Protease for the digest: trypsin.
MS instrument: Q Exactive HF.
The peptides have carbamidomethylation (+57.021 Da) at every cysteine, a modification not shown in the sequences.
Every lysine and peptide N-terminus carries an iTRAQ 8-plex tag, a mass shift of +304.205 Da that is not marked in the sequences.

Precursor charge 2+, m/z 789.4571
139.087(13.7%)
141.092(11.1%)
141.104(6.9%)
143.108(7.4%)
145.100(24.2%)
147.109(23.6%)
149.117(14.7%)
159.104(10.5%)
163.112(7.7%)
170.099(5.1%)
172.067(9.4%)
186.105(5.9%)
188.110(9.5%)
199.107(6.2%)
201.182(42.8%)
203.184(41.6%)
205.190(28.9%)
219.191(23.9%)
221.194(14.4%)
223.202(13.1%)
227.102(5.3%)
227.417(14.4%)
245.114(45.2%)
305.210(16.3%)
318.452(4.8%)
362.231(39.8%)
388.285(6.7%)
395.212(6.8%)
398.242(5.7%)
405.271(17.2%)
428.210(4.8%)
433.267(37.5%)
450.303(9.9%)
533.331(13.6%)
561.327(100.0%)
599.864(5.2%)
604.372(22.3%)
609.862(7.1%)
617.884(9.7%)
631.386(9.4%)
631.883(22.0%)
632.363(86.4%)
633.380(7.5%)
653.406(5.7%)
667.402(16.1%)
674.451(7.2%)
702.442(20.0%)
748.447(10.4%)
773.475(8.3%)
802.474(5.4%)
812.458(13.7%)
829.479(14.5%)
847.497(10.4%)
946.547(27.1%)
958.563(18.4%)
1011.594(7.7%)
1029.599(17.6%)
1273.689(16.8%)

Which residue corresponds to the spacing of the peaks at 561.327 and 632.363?
Taking the difference yields 71.036, in agreement with alanine (A), residue mass 71.037.

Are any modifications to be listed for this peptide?
None to report.

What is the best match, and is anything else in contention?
{"GAQAPTKAPE": "99%"}

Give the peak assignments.
245.114	y2
748.447	y4
946.547	y6
362.231	b1
433.267	b2
561.327	b3
632.363	b4
631.883	b7²⁺
667.402	b8²⁺
227.102	y2-H2O
812.458	b6-H2O
405.271	a2
533.331	a3
604.372	a4
199.107	internal PT
702.442	internal APTK
305.210	cleaved tag

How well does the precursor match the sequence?
The computed m/z is 789.4590; the error is therefore -2.4 ppm.

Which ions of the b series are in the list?
b1, b2, b3, b4, b7 and b8.